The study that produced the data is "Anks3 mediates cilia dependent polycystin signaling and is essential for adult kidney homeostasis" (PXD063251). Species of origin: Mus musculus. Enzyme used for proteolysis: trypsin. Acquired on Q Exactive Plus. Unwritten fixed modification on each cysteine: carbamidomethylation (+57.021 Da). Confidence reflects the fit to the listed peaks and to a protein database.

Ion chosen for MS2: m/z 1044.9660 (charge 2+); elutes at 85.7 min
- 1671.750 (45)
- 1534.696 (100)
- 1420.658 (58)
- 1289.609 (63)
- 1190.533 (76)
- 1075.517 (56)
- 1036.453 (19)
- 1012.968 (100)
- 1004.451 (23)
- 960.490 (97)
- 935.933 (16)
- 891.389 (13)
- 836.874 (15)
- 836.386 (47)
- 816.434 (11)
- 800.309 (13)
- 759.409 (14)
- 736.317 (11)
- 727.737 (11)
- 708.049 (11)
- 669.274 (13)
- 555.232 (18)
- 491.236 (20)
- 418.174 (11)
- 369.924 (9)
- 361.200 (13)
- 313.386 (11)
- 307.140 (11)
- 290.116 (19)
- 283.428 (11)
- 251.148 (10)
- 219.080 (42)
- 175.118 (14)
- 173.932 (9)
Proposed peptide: M[Oxidation]AAQHNMVDDGSGGVEIWR
Certainty: 0.99
Modified residues: oxidation on M1
Formula: C86H133N27O30S2
Share of listed intensity explained: 88%
Bond coverage: 13 of 18
Protein's organism: Mus musculus
Precursor neutral mass: 2087.917 Da
Specificity: one end was not made by the enzyme
Order taken from the database: M1-A2, G11-S12, G14-I17
Fragment ions: 175.118 (y1) | 219.080 (b2) | 290.116 (b3) | 361.200 (y2) | 418.174 (b4) | 491.236 (b5-CH4SO) | 555.232 (b5) | 669.274 (b6) | 736.317 (b7-CH4SO) | 759.409 (y6) | 800.309 (b7) | 816.434 (y7) | 836.386 (y15++) | 891.389 (y16-H2O++) | 935.933 (y17++) | 960.490 (y9) | 1012.968 (precursor-CH4SO++) | 1036.453 (precursor-NH3++) | 1075.517 (y10) | 1190.533 (y11) | 1289.609 (y12) | 1420.658 (y13) | 1534.696 (y14) | 1671.750 (y15)